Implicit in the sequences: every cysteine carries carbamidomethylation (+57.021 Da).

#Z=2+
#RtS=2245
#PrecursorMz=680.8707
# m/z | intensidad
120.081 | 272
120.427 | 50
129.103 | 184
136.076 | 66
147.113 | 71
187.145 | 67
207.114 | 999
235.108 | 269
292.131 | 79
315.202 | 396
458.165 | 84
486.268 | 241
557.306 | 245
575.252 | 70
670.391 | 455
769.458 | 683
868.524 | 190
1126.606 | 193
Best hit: SFGSNVVIAGNPAK (prob. 0.99)
PTMs: none; Monoisotopic mass: 1359.7147 Da; Mass error: +8.9 ppm; Explained intensity: 90%; Neutral mass: 1359.727 Da; Residues whose order the peaks leave open: S1-F2, S4-N5, G10-N11, P12-A13
Fragment matches:
mz,ion
120.081,imm(F)
129.103,y1-H2O
147.113,y1
207.114,a2
235.108,b2
292.131,b3
315.202,y3
486.268,y5
557.306,y6
575.252,b6-NH3
670.391,y7
769.458,y8
868.524,y9

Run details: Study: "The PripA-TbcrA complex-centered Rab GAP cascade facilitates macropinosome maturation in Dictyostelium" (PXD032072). The sample was taken from Dictyostelium discoideum. The study identifies the PripA-TbcrA complex acting as a Rab GAP cascade during macropinosome maturation in Dictyostelium. Proteins bound to PripA-GFP were pulled down with anti-GFP beads, separated by SDS-PAGE, and each lane was cut into three slices for LC-MS/MS. Digestion protease: trypsin. Measured on Q Exactive (HCD).